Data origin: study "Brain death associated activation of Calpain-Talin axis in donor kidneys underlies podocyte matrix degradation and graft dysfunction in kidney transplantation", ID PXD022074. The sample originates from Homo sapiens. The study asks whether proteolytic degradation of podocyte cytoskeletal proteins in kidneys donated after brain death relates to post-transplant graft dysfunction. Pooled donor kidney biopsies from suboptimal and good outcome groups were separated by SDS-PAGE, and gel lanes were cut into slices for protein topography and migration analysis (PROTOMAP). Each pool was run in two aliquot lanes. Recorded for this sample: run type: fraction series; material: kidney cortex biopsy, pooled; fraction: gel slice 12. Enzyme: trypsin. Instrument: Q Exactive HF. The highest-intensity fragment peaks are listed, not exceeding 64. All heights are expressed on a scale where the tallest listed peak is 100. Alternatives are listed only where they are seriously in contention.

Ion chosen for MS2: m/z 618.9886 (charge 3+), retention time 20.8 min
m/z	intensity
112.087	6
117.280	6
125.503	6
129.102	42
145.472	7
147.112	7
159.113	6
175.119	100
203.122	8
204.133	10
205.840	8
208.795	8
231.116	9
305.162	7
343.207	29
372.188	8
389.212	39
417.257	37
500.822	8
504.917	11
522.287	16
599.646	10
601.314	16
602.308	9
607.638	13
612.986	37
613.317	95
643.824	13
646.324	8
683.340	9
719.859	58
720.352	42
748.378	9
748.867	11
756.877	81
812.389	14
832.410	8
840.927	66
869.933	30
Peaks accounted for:
- 112.087: immonium R-NH3
- 159.113: a2
- 175.119: y1
- 343.207: b3
- 417.257: y3
- 504.917: y12³⁺
- 522.287: y8²⁺
- 612.986: parent-H2O³⁺
- 613.317: parent-NH3³⁺
- 643.824: y10²⁺
- 646.324: y5
- 683.340: b6
- 719.859: b12²⁺
- 748.378: y12-NH3²⁺
- 756.877: y12²⁺
- 812.389: b7
- 832.410: b14-NH3²⁺
- 840.927: b14²⁺
- 869.933: y14-NH3²⁺
Assignment: VSRPENEQLRNDNKR
Conf.: very strong
PTMs: none; Formula: C74H127N29O27; Monoisotopic mass: 1853.9456 Da; Error: -0.9 ppm; Matched intensity: 70%; Cleavages seen: 7 of 14; Taxon: Homo sapiens; Neutral mass: 1853.944 Da; Residues the ladder does not order: V1-R3, P4-E5, Q8-R10, N11-D12, N13-K14